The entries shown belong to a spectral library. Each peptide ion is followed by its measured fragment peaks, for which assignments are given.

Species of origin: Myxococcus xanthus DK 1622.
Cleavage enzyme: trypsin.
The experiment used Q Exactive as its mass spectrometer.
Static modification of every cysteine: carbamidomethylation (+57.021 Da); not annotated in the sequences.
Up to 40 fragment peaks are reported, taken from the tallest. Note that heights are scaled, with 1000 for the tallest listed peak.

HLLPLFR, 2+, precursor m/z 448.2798
70.066 : 728 immonium P, 72.082 : 593, 84.045 : 85, 84.081 : 62, 86.097 : 883 immonium L/I,
101.071 : 76, 104.053 : 35, 110.072 : 1000 immonium H, 120.081 : 302 immonium F, 129.102 : 88,
136.075 : 83, 138.066 : 131, 143.118 : 183, 147.113 : 41, 157.097 : 77,
157.133 : 40, 167.081 : 36, 169.133 : 52, 171.113 : 191, 175.119 : 264 y1,
178.134 : 49, 183.149 : 39 internal LP-CO, 185.092 : 73, 207.113 : 37, 211.144 : 67 internal LP,
217.136 : 41, 223.155 : 491 a2, 251.150 : 493 b2, 305.161 : 43 y2-NH3, 346.224 : 235 b3-H2O,
361.029 : 49, 362.026 : 100, 364.235 : 39 b3, 369.199 : 109, 484.227 : 40,
515.294 : 56 y4-NH3, 529.263 : 47, 532.325 : 307 y4, 645.408 : 439 y5, 758.493 : 277 y6
Chance of being right: 0.99

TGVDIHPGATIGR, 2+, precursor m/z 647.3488
101.071 : 31, 110.072 : 299 immonium H, 120.081 : 28, 129.102 : 159, 133.061 : 55,
143.118 : 82 internal IG-CO, 147.113 : 56, 158.093 : 55 y1-NH3, 159.076 : 98 b2, 171.113 : 55 internal IG,
175.119 : 262 y1, 201.123 : 51, 209.140 : 29, 215.138 : 27 internal TI, 251.151 : 68 internal IH,
258.146 : 66 b3, 336.196 : 81 y7++, 366.179 : 30 internal DIH, 373.172 : 270 b4, 395.721 : 128 y8-H2O++,
404.725 : 133 y8++, 440.243 : 27, 458.262 : 63, 461.269 : 28 y9++, 510.229 : 29,
518.780 : 27 y10++, 531.327 : 53, 532.327 : 272, 574.334 : 52 y6, 578.295 : 29,
595.318 : 127 a6, 605.307 : 68 b6-H2O, 623.310 : 128 b6, 629.347 : 29, 671.384 : 1000 y7,
713.328 : 50, 793.304 : 49, 808.442 : 264 y8, 935.463 : 30, 1036.553 : 79 y10
Chance of being right: 0.99

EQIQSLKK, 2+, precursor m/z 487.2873
70.066 : 1000, 72.082 : 86, 84.045 : 271 immonium E-H2O, 84.081 : 285 immonium K-NH3, 86.097 : 884 immonium L/I,
101.071 : 155 immonium Q, 102.055 : 234 a1, 110.072 : 92, 127.087 : 413, 129.066 : 362,
129.102 : 612 y1-H2O, 130.086 : 169 y1-NH3, 147.076 : 143, 147.113 : 291 y1, 155.081 : 971,
159.113 : 144, 171.113 : 94, 175.119 : 202, 187.108 : 99, 198.124 : 126,
212.102 : 103, 226.118 : 207, 240.098 : 416 b2-H2O, 242.150 : 100, 258.108 : 233 b2,
275.208 : 200 y2, 325.186 : 101, 329.181 : 95 internal IQS, 353.182 : 142 b3-H2O, 374.690 : 534,
475.324 : 232 y4, 478.285 : 154 p-H2O++, 586.360 : 174 y5-NH3, 594.299 : 79, 603.383 : 232 y5,
651.321 : 287, 716.467 : 312 y6, 748.374 : 623, 774.370 : 92, 819.410 : 158
Chance of being right: 0.99